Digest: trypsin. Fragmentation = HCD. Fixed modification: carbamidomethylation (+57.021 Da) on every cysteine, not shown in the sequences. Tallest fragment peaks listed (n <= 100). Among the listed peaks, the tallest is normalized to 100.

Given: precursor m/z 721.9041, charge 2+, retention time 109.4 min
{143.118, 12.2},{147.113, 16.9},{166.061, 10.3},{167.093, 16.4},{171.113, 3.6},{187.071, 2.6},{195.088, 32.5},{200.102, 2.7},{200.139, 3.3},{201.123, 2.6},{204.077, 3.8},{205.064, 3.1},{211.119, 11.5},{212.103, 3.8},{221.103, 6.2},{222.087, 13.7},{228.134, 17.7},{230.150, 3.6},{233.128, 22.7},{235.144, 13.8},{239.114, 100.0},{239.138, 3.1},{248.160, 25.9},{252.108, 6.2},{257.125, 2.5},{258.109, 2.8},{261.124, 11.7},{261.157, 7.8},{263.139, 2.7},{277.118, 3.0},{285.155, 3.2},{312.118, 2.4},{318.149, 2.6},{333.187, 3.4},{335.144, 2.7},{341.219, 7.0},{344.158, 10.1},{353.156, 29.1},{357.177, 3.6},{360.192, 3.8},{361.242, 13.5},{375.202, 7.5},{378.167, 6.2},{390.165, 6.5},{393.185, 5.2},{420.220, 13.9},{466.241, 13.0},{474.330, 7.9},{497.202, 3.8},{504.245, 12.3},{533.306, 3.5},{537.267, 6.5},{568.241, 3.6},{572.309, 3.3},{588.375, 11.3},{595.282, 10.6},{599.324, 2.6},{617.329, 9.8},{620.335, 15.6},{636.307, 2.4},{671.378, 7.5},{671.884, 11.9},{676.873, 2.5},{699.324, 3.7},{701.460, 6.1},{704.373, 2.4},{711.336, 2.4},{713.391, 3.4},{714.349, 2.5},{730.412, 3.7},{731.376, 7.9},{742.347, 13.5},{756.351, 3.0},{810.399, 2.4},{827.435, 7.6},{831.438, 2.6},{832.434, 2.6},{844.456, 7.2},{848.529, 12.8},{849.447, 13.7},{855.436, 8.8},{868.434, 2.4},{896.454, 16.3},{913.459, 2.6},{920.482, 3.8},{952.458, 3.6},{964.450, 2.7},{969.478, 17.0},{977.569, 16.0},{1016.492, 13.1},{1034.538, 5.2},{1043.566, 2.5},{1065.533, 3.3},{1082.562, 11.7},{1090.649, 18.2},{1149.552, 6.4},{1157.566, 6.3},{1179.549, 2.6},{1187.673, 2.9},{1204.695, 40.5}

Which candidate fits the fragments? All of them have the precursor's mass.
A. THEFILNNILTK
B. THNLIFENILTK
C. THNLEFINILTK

It's C: THNLEFINILTK. Totals of matched b and y ions: 11 for A, 15 for B and 19 for C.

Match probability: 0.99
Explained peaks: 147.113 [y1], 200.139 [int NL-CO], 211.119 [a2], 221.103 [b2-H2O], 228.134 [int NL], 230.150 [y2-H2O], 239.114 [b2], 248.160 [y2], 252.108 [int HN], 277.118 [int EF], 335.144 [b3-H2O], 341.219 [int INI], 353.156 [b3], 357.177 [int NLE], 361.242 [y3], 375.202 [int FIN], 466.241 [b4], 474.330 [y4], 504.245 [int NLEF], 588.375 [y5], 595.282 [b5], 671.378 [y11++], 671.884 [y11++ iso1], 701.460 [y6], 713.391 [precursor-NH3++], 742.347 [b6], 827.435 [a7], 848.529 [y7], 855.436 [b7], 952.458 [b8-NH3], 969.478 [b8], 977.569 [y8], 1065.533 [b9-NH3], 1082.562 [b9], 1090.649 [y9], 1187.673 [y10-NH3], 1204.695 [y10]